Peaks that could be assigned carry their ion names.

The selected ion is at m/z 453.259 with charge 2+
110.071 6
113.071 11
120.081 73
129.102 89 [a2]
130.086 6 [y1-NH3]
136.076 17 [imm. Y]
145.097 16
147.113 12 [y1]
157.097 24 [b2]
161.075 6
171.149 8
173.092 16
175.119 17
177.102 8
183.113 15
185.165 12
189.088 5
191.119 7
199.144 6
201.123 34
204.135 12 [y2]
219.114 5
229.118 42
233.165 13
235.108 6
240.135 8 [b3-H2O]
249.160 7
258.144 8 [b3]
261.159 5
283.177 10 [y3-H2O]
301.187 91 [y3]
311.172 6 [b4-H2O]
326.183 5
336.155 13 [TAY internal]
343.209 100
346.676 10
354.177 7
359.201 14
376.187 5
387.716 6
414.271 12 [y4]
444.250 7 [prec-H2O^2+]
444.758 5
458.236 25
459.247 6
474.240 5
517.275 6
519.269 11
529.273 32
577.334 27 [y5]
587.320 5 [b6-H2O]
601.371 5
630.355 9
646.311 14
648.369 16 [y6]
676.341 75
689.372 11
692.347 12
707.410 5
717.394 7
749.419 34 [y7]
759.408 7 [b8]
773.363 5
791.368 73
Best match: GVTAYLPGK
Probability: 99%
Modifications: none
Elemental formula: C42H68N10O12
Backbone bonds with an ion: 7 of 8
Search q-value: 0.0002
Probable co-eluting peptide: IDFADPAR, 2+, precursor 452.73. Ions: y1 175.12, b2 229.12, y3 343.21, b3 376.19, y4 458.24, y5 529.27, y6 676.34, y7 791.37

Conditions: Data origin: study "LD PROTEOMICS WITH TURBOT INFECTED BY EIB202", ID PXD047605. Sample species: Scophthalmus maximus. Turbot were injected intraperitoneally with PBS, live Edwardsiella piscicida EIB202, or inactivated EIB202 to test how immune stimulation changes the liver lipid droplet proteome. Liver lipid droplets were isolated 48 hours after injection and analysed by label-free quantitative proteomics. Conditions of this sample: material: liver lipid droplets; time: 48 hours post-injection; treatment: PBS injection (control). Proteolysis was carried out with trypsin. Which instrument and fragmentation? Q Exactive HF and HCD.